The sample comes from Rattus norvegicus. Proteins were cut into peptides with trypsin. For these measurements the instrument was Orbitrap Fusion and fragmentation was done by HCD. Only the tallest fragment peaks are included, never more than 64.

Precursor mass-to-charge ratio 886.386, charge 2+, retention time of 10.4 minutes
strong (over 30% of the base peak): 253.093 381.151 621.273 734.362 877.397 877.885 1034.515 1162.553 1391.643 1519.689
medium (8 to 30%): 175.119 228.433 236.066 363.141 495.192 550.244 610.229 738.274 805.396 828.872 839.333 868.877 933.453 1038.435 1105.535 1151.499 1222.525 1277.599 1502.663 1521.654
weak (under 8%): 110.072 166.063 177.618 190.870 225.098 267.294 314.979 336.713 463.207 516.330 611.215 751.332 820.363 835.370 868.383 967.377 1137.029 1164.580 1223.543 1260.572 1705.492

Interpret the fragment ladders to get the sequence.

Precursor record: m/z 886.386 | charge 2+ | neutral mass 1770.757 Da.

y ladder from the C-terminus, baseline water + proton = 19.018:
y1 175.119: +156.101 = R
y3 463.207: +288.088 = possibly C(+57.02) + Q
y4 550.244: +87.037 = S
y5 621.273: +71.029 = A
y6 734.362: +113.089 = L/I
y7 805.396: +71.034 = A
y8 933.453: +128.057 = Q
y9 1034.515: +101.062 = T
y10 1105.535: +71.020 = A
y11 1162.553: +57.018 = G
y12 1277.599: +115.046 = D
y13 1391.643: +114.044 = N
y14 1519.689: +128.046 = Q
From the final y ion to the whole peptide (MH+): 252.08 = possibly D + H

With a proton (1.007) as the starting point, the b ladder from the N-terminus reads:
b2 253.093: +252.086 = possibly D + H
b3 381.151: +128.058 = Q
b4 495.192: +114.041 = N
b5 610.229: +115.037 = D
b? 738.274: +128.045 = possibly Q, or A + G
b? 839.333: +101.059 = T
b? 967.377: +128.044 = Q
b? 1151.499: +184.122 = possibly A + L/I
b? 1222.525: +71.026 = A

These singly charged ions give only part of the sequence: {252.086}QNDGATQALAS{288.088}R. L is written for L/I.

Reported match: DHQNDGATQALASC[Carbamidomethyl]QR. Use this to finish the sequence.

Gap 252.086 -> DH (252.086)
Gap 288.088 -> C[Carbamidomethyl]Q (288.089)
Whole peptide: calculated 1770.770 Da, measured 1770.757.

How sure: fairly high
Fragment assignments: b2 253.093; precursor-NH3++ 877.885; y13 1391.643; b3 381.151; y11 1162.553; y5 621.273; precursor-H2O++ 877.397; y14 1519.689; y9 1034.515; y6 734.362; y12 1277.599; y4 550.244; y15++ 828.872; b5 610.229; y7 805.396; b7 738.274; y8 933.453; b4 495.192; b11 1151.499; b12 1222.525; b3-H2O 363.141; b10 1038.435; y14-NH3 1502.663; b8 839.333; y10 1105.535; y1 175.119; b9 967.377; y14-H2O++ 751.332; y12-NH3 1260.572; y3 463.207; y15-NH3++ 820.363; H immonium 110.072; a2 225.098